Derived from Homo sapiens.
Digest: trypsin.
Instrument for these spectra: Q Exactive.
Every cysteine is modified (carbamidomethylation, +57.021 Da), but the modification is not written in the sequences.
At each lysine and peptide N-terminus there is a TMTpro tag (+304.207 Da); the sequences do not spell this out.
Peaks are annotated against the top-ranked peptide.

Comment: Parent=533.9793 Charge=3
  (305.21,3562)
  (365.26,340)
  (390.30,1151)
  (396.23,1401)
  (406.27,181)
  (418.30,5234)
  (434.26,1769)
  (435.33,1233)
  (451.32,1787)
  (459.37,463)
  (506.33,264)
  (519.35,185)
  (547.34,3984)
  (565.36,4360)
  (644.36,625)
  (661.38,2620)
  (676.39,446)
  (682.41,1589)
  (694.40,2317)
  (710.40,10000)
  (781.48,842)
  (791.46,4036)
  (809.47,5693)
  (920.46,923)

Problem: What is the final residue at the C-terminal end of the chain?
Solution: K (lysine).

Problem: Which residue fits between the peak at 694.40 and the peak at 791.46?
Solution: For a gap of 97.06, the match is proline (P), with residue mass 97.05.

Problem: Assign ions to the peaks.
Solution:
ion	m/z
whole tag	305.21
y4++	396.23
a1	406.27
b1	434.26
y1	451.32
a2	519.35
b2	547.34
y2	565.36
y3-H2O	676.39
a3	682.41
y3	694.40
b3	710.40
a4	781.48
y4	791.46
b4	809.47

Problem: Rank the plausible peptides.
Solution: ELYVPENK
Match confidence: very high
Competing matches: none

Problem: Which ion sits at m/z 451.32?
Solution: The annotation at m/z 451.32 is y1, which stands for the last residue (K), charge 1+.

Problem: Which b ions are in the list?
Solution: b1, b2, b3 and b4.